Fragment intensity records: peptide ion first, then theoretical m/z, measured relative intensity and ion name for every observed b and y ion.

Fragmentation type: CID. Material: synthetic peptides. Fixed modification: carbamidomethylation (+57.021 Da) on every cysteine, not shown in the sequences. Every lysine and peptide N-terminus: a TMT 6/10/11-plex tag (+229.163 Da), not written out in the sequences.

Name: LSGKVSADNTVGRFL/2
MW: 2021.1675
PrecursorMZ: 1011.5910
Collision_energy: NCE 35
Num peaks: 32
343.254 20 b_1
430.286 30 b_2
487.308 30 b_3
492.293 30 y_4
591.361 20 y_5
608.869 100 b_8++
665.890 40 b_9++
692.409 50 y_6
716.414 50 b_10++
765.948 40 b_11++
768.441 10 y_12++
794.459 40 b_12++
796.952 40 y_13++
806.452 999 y_7
840.468 110 y_14++
844.566 140 b_4
872.510 250 b_13++
921.479 50 y_8
943.634 120 b_5
946.044 100 b_14++
992.516 30 y_9
1030.666 30 b_6
1079.548 110 y_10
1101.703 50 b_7
1178.616 70 y_11
1216.730 939 b_8
1330.773 30 b_9
1431.821 30 b_10
1530.889 30 b_11
1587.911 20 b_12
1592.896 30 y_13
1679.928 90 y_14

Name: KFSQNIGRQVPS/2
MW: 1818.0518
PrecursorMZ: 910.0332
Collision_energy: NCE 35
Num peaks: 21
586.331 20 y_5
587.428 110 b_1
588.861 60 b_6++
617.371 20 b_7++
643.352 60 y_6
695.422 350 b_8++
734.497 60 b_2
756.436 40 y_7
759.451 609 b_9++
808.985 999 b_10++
821.529 40 b_3
857.512 160 b_11++
870.479 70 y_8
949.587 40 b_4
998.538 20 y_9
1063.630 80 b_5
1085.570 70 y_10
1176.714 50 b_6
1232.638 140 y_11
1233.736 90 b_7
1616.964 10 b_10

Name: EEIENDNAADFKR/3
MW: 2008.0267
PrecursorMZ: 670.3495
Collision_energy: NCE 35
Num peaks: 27
266.692 10 y_2++
340.226 480 y_3++
359.213 70 b_1
397.740 30 y_4++
433.258 20 y_5++
468.777 50 y_6++
488.255 130 b_2
525.798 999 y_7++
532.377 50 y_2
583.312 60 y_8++
601.339 160 b_3
640.333 220 y_9++
679.445 70 y_3
704.855 50 y_10++
730.382 210 b_4
761.397 190 y_11++
794.472 60 y_4
825.918 180 y_12++
844.425 50 b_5
865.509 50 y_5
917.965 280 b_12++
936.546 20 y_6
959.452 490 b_6
1050.589 40 y_7
1073.495 30 b_7
1215.569 40 b_9
1330.596 160 b_10

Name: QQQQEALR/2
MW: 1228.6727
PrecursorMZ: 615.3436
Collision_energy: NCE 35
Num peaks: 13
175.119 80 y_1
288.203 30 y_2
308.674 10 y_5++
358.229 280 b_1
359.240 569 y_3
486.287 340 b_2
488.283 90 y_4
742.405 320 b_4
744.400 110 y_6
871.447 999 b_5
872.458 549 y_7
942.484 619 b_6
1055.568 719 b_7